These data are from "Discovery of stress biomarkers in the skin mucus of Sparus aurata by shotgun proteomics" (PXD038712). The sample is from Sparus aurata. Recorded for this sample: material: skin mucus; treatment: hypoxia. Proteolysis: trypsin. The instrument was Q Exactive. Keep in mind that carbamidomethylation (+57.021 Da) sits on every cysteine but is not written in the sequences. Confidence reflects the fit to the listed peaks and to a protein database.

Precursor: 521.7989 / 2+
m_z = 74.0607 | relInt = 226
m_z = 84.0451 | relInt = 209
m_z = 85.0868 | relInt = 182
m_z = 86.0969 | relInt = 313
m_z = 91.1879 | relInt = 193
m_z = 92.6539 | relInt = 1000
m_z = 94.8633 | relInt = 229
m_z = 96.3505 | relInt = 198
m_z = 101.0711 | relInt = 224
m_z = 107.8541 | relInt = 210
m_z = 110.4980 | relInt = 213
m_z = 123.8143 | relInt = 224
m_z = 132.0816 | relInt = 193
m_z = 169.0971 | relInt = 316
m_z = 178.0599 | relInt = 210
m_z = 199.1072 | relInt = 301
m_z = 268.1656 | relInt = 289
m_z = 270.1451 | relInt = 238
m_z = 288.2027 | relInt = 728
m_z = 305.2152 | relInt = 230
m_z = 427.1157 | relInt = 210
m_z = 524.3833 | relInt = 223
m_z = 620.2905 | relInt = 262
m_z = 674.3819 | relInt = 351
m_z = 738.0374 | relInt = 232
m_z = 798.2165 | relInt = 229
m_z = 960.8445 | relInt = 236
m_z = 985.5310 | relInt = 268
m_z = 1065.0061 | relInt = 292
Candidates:
- TPAVVTADLR (good)
Mass error: +1.3 ppm; Share of listed intensity explained: 30%; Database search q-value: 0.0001; Protein: Electron transfer flavoprotein subunit beta (ETFB, A0A671Y1S7); Stretches of unproven order: T1-P2, V5-D8, L9-R10
Identified fragments:
m_z = 74.0607 | relInt = 226 | annotation = a1
m_z = 84.0451 | relInt = 209 | annotation = none
m_z = 85.0868 | relInt = 182 | annotation = none
m_z = 86.0969 | relInt = 313 | annotation = imm(L/I)
m_z = 91.1879 | relInt = 193 | annotation = none
m_z = 92.6539 | relInt = 1000 | annotation = none
m_z = 94.8633 | relInt = 229 | annotation = none
m_z = 96.3505 | relInt = 198 | annotation = none
m_z = 101.0711 | relInt = 224 | annotation = none
m_z = 107.8541 | relInt = 210 | annotation = none
m_z = 110.4980 | relInt = 213 | annotation = none
m_z = 123.8143 | relInt = 224 | annotation = none
m_z = 132.0816 | relInt = 193 | annotation = none
m_z = 169.0971 | relInt = 316 | annotation = none
m_z = 178.0599 | relInt = 210 | annotation = none
m_z = 199.1072 | relInt = 301 | annotation = b2
m_z = 268.1656 | relInt = 289 | annotation = PAV internal
m_z = 270.1451 | relInt = 238 | annotation = b3
m_z = 288.2027 | relInt = 728 | annotation = y2
m_z = 305.2152 | relInt = 230 | annotation = none
m_z = 427.1157 | relInt = 210 | annotation = none
m_z = 524.3833 | relInt = 223 | annotation = none
m_z = 620.2905 | relInt = 262 | annotation = none
m_z = 674.3819 | relInt = 351 | annotation = y6
m_z = 738.0374 | relInt = 232 | annotation = none
m_z = 798.2165 | relInt = 229 | annotation = none
m_z = 960.8445 | relInt = 236 | annotation = none
m_z = 985.5310 | relInt = 268 | annotation = none
m_z = 1065.0061 | relInt = 292 | annotation = none